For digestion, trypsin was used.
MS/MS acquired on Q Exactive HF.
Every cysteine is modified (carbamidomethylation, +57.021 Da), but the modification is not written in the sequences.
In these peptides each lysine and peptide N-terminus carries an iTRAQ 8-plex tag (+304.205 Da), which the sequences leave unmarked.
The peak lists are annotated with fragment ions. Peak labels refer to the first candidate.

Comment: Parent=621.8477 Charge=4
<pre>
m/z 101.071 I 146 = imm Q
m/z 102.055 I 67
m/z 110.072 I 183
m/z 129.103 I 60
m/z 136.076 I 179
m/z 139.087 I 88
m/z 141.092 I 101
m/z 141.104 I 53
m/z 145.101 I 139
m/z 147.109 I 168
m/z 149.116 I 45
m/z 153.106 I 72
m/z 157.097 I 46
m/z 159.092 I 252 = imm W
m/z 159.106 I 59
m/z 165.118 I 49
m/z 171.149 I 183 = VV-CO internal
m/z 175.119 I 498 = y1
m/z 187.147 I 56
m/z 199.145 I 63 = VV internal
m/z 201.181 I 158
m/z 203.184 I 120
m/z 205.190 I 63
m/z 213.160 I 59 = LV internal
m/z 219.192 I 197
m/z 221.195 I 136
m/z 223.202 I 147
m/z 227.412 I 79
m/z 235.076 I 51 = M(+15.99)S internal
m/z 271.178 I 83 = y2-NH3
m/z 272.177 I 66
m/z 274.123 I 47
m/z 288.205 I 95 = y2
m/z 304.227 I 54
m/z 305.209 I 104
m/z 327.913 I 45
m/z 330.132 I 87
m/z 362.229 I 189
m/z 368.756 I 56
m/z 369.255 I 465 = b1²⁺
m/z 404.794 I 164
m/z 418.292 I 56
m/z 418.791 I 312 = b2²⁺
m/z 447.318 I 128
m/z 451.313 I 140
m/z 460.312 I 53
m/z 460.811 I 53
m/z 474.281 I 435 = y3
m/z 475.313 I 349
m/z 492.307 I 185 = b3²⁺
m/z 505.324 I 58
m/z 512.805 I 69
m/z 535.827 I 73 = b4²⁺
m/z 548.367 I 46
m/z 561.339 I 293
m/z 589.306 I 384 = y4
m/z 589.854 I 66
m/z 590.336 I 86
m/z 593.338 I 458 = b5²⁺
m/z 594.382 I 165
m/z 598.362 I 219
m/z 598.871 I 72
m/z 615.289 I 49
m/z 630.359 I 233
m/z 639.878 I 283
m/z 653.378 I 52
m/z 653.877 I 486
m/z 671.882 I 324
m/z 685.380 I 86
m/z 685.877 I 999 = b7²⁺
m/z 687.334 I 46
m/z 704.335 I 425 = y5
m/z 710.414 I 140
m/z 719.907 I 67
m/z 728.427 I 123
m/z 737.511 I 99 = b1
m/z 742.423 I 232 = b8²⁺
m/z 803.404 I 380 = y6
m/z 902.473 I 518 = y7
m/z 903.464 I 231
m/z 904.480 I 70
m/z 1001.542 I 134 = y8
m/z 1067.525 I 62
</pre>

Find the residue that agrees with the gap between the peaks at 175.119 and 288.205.
The gap amounts to 113.086; the matching residue is leucine or isoleucine (L/I) at residue mass 113.084.

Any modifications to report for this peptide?
Yes. Modification(s): oxidation on M3.

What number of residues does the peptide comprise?
Residues: 16.

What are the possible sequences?
KVM(+15.99)SDGQLVVVDDWIR
Match probability: 99%